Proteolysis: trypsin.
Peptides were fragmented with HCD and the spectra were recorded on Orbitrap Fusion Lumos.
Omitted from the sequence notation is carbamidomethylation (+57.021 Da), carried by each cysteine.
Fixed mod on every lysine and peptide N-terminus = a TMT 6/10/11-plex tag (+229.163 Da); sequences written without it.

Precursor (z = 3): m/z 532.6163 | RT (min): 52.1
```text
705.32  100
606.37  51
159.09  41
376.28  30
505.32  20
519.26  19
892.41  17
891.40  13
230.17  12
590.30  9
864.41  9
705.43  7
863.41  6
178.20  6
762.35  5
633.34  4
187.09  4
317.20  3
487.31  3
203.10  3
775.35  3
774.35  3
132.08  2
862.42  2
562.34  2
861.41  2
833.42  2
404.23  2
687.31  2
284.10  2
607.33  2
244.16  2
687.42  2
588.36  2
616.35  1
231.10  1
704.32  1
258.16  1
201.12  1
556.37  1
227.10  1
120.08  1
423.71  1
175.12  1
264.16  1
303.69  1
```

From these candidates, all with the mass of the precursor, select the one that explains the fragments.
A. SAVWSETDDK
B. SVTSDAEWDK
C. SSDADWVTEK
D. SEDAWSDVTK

Candidate C.

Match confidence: 99%
Fragment matches:
Imm-W 159.09
VT internal 201.12
TE-CO internal 203.10
cleaved tag 230.17
TE internal 231.10
y2-H2O++ 244.16
y3++ 303.69
b1 317.20
y1 376.28
b2 404.23
y2-H2O 487.31
y2 505.32
b3 519.26
y3-H2O 588.36
b4 590.30
y3 606.37
b5-H2O 687.31
y4-H2O 687.42
b5 705.32
y4 705.43
a6 863.41
b6 891.40